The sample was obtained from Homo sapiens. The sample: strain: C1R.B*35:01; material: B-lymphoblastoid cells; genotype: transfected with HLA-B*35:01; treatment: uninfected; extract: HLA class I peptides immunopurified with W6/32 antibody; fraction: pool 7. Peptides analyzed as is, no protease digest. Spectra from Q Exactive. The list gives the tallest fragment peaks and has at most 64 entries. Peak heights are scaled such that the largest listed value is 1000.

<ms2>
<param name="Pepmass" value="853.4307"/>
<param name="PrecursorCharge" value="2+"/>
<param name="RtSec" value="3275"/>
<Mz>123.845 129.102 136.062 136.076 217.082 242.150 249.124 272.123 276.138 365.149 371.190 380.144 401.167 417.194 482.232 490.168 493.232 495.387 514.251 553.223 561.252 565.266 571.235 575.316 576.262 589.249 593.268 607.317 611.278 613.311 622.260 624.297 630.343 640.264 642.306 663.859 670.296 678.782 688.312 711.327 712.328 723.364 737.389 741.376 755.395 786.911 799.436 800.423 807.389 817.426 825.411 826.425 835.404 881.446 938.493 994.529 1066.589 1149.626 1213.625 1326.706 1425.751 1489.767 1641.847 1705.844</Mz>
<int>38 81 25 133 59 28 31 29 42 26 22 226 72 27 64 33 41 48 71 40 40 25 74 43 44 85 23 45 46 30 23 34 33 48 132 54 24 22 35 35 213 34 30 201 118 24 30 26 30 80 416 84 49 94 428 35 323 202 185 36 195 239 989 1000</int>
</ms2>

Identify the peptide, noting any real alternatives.
TDYLM[+15.9949]KILTERGYS
Confidence in the match: 99%

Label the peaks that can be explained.
- 136.076: immonium Y
- 217.082: b2
- 380.144: b3
- 482.232: y4
- 493.232: b4
- 575.316: y10-CH4SO²⁺
- 576.262: b5-CH4SO
- 593.268: y5-H2O
- 607.317: y10²⁺
- 611.278: y5
- 622.260: b5-H2O
- 640.264: b5
- 663.859: y11²⁺
- 712.328: y6
- 825.411: y7
- 881.446: b7
- 938.493: y8
- 994.529: b8
- 1066.589: y9
- 1149.626: y10-CH4SO
- 1213.625: y10
- 1326.706: y11
- 1489.767: y12
- 1705.844: parent